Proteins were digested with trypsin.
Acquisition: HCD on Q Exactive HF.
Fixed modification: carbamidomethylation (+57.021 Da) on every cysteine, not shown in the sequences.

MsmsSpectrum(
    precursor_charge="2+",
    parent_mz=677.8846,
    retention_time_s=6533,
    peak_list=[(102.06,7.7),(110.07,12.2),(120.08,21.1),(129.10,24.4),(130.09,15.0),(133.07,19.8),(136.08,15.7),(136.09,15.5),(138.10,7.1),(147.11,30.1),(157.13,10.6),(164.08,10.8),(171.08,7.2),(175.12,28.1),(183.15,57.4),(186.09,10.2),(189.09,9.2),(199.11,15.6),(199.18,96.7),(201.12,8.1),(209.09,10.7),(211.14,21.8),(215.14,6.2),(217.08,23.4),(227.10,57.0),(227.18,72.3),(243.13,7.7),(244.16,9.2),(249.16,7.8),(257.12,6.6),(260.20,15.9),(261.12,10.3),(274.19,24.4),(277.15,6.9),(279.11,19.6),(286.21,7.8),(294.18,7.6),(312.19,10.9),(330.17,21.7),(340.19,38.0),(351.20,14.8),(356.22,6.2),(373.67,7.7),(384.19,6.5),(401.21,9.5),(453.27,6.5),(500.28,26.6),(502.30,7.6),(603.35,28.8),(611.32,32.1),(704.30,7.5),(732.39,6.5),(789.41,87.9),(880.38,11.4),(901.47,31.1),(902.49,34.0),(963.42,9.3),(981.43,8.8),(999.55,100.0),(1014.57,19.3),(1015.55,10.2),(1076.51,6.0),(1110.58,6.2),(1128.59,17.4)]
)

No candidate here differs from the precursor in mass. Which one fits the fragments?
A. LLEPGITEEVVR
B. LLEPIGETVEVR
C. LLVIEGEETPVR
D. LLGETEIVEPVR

LLEPIGETVEVR, labeled B.

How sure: 99%
Ion assignments: {"y9": 999.55, "a2": 199.18, "y7": 789.41, "b2": 227.18, "int. PI-28": 183.15, "int. EP": 227.10, "int. LEP": 340.19, "y8": 902.49, "y5": 603.35, "y1": 175.12, "y9^2+": 500.28, "y2": 274.19, "int. PI": 211.14, "int. ETV": 330.17, "y10": 1128.59, "int. EP-28": 199.11, "int. EP-18": 209.09, "int. TV": 201.12, "int. LE": 243.13, "imm E": 102.06, "y4": 502.30, "y6": 732.39, "b4": 453.27, "b3": 356.22, "y10-18": 1110.58, "int. LE-28": 215.14}